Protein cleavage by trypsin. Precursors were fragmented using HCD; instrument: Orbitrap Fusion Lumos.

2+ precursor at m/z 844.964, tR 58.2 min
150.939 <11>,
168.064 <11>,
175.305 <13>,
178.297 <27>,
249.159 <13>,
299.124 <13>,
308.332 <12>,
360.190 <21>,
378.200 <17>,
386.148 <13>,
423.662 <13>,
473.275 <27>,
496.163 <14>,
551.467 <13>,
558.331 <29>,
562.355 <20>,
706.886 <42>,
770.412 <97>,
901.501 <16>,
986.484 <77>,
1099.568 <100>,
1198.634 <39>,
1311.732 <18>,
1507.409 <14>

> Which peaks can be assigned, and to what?
249.159 a2, 360.190 b3-H2O, 378.200 b3, 473.275 b4-H2O, 558.331 y5, 706.886 y13 2+, 770.412 y7, 901.501 b8-H2O, 986.484 y9, 1099.568 y10, 1198.634 y11

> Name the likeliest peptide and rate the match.
LYTLVLTDPDAPSRK, probability 99%